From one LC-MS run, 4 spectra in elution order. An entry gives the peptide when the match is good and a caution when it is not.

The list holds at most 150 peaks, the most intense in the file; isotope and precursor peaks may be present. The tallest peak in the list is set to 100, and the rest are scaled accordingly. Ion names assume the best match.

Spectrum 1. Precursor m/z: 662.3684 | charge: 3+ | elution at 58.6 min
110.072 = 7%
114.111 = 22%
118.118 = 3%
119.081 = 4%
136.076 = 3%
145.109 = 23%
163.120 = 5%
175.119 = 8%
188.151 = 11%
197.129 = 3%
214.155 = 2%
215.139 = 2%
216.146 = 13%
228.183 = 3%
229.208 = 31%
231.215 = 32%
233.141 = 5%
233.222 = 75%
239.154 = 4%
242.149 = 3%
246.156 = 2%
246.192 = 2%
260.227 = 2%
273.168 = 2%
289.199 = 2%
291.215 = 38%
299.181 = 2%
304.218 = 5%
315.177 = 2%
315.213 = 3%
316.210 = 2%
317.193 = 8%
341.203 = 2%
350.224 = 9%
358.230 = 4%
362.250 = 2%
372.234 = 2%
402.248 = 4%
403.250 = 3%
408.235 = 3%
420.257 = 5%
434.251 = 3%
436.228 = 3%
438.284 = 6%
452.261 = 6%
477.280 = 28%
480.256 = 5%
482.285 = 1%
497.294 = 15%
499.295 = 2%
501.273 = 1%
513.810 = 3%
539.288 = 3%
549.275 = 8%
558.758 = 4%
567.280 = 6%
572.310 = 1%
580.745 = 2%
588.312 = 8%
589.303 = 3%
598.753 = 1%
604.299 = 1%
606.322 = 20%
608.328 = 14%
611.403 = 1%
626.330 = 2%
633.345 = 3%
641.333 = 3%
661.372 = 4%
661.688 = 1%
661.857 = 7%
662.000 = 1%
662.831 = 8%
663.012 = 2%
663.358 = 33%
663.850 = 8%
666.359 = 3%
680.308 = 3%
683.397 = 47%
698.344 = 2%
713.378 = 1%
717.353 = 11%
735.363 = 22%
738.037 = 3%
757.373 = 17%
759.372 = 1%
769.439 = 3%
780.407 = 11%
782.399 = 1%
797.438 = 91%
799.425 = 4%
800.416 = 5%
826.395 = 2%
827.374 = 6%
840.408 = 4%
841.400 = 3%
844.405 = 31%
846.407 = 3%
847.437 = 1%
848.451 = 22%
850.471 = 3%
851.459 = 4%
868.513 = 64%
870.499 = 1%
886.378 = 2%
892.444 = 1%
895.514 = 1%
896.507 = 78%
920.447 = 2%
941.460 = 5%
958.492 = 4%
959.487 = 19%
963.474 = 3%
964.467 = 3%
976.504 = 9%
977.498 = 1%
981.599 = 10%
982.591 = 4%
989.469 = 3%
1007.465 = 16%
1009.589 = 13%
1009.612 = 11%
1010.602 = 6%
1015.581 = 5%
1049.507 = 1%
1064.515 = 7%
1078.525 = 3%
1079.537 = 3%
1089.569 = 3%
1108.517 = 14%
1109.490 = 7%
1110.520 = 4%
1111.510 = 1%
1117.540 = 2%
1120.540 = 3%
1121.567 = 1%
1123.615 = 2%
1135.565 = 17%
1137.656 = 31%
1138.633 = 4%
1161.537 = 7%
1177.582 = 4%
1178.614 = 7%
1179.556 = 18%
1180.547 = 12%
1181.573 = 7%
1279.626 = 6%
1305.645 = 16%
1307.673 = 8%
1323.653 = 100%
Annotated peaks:
y1 +K(+144.10)	291.215
y2 +E	420.257
y3 +G	477.280
y4 +E	606.322
y5 +E	735.363
y6 +L	848.451
y7 +Q	976.504
b2 +(+144.10)-GR	358.230
b5 +PIN(+0.98)	683.397
b6 +N	797.438
b7 +V	896.507
b8 +I	1009.589
b9 +Q	1137.656
y2-H2O	402.248
y4-H2O	588.312
y5-H2O	717.353
y7-H2O	958.492
y7-NH3	959.487
b2-NH3	341.203
b6-NH3	780.407
a6	769.439
a7	868.513
a8	981.599
cleaved tag	145.109
reporter ion	114.111
Leading candidate: (+144.10)-GRPIN(+0.98)NVIQLEEGEK(+144.10)
Reliability: 0.95

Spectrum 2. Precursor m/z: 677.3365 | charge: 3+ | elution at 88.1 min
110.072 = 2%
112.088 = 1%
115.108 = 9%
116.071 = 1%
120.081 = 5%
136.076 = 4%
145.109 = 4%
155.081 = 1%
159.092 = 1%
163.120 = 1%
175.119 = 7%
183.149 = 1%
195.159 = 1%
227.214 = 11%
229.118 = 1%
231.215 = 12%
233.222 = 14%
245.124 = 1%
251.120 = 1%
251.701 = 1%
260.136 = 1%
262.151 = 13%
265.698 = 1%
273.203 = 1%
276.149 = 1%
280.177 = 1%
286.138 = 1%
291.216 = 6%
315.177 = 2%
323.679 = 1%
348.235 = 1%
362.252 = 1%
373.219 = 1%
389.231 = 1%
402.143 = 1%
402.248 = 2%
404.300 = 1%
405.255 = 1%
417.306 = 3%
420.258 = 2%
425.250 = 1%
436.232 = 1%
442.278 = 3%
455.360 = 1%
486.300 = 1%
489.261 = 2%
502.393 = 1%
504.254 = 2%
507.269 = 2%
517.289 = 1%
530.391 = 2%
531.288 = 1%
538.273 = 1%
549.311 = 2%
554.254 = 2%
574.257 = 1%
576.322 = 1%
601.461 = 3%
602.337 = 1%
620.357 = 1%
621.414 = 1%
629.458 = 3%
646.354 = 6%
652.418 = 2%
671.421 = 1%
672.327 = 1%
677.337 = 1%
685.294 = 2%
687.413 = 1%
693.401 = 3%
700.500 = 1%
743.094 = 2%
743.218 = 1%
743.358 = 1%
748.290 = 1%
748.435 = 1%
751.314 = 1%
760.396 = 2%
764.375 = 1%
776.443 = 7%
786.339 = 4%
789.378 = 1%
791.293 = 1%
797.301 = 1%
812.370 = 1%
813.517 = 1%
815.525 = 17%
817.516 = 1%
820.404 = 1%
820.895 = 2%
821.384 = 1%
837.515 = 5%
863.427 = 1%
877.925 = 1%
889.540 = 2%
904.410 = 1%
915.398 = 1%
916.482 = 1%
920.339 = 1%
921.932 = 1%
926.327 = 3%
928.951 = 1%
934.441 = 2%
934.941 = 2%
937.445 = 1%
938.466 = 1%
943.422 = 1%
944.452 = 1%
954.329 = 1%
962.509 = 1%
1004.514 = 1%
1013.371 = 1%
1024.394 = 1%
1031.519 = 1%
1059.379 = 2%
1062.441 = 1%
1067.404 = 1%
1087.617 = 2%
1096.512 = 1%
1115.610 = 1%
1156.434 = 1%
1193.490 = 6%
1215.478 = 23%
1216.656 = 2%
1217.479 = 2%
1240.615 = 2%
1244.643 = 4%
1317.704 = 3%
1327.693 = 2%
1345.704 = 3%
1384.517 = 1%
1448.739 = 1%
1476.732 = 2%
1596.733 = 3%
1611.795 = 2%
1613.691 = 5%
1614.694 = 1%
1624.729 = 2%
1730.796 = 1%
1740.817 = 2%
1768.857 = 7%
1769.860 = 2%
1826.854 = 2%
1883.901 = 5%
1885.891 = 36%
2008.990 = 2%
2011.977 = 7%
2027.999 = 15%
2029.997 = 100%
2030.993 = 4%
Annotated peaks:
y1 +R	175.119
y2 +S	262.151
y4 +YE	554.254
y5 +M	685.294
y6 +T	786.339
y7 +E	915.398
y8 +F	1062.441
y9 +M	1193.490
y13	1613.691
b1 +(+144.10)-K(+144.10)	417.306
b2 +L	530.391
b2^2	265.698
b3 +V	629.458
b4 +A	700.500
b5 +D(+21.98)	837.515
b7 +MF	1115.610
b8 +E	1244.643
b9 +T	1345.704
b10 +M	1476.732
b11^2 +Y	820.404
b12 +E	1768.857
y2-NH3	245.124
y11-NH3	1384.517
b7-H2O^2	549.311
b9-H2O	1327.693
a2	502.393
a3	601.461
a7	1087.617
a8	1216.656
a9	1317.704
a10	1448.739
precursor^3	677.337
precursor	2029.997
immonium R-NH3	112.088
immonium F	120.081
immonium Y	136.076
cleaved tag	145.109
reporter ion	115.108
y13 13C	1614.694
b12 13C	1769.860
precursor 13C	2030.993
Leading candidate: (+144.10)-K(+144.10)LVADMFETMYESR, carrying a sodium ion in place of a proton (+21.982 Da) at an undetermined site
Reliability: 0.90

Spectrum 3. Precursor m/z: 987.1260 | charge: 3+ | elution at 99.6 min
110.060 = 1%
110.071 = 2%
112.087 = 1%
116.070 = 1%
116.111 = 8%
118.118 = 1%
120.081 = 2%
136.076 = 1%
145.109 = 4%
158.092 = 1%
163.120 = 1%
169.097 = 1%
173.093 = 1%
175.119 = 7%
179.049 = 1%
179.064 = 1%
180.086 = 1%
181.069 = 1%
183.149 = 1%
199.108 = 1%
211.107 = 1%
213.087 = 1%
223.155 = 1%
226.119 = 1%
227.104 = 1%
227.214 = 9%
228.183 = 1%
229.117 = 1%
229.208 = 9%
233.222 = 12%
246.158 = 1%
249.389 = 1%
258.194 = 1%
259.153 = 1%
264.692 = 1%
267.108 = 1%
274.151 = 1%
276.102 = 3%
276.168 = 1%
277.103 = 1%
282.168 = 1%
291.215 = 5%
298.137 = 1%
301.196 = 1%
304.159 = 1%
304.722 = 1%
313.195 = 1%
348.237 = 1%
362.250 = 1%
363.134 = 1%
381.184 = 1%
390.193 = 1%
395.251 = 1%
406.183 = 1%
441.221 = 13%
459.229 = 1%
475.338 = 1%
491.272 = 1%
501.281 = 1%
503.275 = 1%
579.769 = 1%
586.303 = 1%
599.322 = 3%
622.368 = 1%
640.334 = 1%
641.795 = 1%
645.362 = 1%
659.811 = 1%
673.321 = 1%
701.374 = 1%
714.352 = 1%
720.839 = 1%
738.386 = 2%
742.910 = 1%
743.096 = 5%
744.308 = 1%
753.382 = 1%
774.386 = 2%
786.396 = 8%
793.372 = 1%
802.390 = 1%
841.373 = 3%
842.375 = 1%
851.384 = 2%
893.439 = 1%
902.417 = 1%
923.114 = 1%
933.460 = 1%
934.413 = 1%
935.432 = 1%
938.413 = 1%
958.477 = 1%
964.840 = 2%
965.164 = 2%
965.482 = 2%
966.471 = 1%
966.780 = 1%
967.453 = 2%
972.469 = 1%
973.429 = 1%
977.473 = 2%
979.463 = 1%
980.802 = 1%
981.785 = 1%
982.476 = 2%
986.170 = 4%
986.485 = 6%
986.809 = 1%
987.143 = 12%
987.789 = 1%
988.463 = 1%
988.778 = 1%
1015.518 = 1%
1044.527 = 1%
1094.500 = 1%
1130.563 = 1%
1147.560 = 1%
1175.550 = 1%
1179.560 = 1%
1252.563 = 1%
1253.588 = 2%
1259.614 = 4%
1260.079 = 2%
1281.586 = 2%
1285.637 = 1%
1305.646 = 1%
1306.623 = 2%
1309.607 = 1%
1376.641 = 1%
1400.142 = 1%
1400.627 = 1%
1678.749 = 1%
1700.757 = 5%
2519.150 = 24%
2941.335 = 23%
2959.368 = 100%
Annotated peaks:
y1 +R	175.119
y2 +E	304.159
y3 +H	441.221
y9	1130.563
y10 +E	1259.614
b1 +(+144.10)-H	282.168
b2 +I	395.251
b5 +LE(+21.98)D	774.386
b11^2	793.372
b12 +D	1700.757
b19	2519.150
b19^2	1260.079
y1-NH3	158.092
precursor	2959.368
immonium H	110.071
immonium R-NH3	112.087
immonium F	120.081
immonium Y	136.076
cleaved tag	145.109
reporter ion	116.111
Leading candidate: (+144.10)-HILEDYSREEFDELNAYIDHER with a sodium ion in place of a proton (+21.982 Da); the site is not settled
Reliability: 0.40

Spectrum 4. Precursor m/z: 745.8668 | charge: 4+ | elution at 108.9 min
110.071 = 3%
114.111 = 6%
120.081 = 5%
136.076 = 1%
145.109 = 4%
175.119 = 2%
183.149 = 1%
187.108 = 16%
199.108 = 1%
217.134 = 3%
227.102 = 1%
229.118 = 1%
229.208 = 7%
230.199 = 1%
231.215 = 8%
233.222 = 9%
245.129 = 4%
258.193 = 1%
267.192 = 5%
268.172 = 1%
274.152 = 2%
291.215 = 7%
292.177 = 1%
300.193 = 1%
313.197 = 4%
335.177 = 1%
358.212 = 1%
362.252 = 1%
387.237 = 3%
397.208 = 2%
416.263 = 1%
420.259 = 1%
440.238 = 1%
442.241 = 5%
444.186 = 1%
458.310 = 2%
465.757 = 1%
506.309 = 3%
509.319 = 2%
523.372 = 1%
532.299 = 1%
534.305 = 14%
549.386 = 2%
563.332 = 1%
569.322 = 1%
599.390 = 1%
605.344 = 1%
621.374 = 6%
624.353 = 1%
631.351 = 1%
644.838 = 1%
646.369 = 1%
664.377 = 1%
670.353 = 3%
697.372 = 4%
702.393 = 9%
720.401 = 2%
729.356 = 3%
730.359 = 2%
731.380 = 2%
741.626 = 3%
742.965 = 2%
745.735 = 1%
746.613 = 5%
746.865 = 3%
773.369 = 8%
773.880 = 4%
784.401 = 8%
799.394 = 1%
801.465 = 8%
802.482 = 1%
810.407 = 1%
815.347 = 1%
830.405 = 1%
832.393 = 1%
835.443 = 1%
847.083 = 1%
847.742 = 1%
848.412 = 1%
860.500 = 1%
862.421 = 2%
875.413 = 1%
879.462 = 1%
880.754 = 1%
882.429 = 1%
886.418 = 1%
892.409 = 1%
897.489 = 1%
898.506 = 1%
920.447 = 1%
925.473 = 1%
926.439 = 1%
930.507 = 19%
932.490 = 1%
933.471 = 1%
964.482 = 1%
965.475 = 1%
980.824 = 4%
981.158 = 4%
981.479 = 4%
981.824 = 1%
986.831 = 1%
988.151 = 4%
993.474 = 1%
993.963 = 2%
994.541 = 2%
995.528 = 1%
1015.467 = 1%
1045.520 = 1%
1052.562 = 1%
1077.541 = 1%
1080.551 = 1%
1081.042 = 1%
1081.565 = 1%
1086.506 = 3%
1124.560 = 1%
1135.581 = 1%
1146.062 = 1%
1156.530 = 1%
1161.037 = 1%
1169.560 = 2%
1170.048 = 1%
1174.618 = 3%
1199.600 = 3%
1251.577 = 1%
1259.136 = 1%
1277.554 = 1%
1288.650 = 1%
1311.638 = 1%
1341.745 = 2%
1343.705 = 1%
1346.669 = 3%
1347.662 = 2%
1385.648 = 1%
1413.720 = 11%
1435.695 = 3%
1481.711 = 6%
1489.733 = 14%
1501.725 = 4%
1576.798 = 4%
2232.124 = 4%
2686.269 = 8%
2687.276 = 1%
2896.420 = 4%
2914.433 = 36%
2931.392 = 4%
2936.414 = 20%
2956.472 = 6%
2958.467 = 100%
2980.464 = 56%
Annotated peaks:
y1 +R	175.119
y3 +HQ	440.238
y6 +GSL	697.372
y7 +S	784.401
y8 +L	897.489
y9 +P	994.541
b1 +(+144.10)-I	258.193
b3 +SL	458.310
b5 +FD	720.401
b6 +D	835.443
b7 +E	964.482
b11^2	731.380
b12 +D	1576.798
b13^2 +M(+15.99)	862.421
b15^2 +FD	993.474
y12-H2O	1385.648
b5-H2O	702.393
a1	230.199
immonium H	110.071
immonium F	120.081
cleaved tag	145.109
reporter ion	114.111
Leading candidate: (+144.10)-ISLFDDEIDRLDM(+15.99)FDPLSGSLHQR via the M+1 peak
Reliability: 0.85

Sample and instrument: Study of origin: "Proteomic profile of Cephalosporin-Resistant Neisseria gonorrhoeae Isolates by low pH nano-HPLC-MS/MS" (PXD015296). Taxonomy: Neisseria gonorrhoeae. The sample: material: cells; medium: GC agar; time: 20 h growth; extract: whole-cell lysate, tryptic peptides; itraq channels: reference strain ATCC 49226 (114) and three cephalosporin-resistant clinical isolates (115, 116, 117). Digestion: trypsin. MS used: Q Exactive.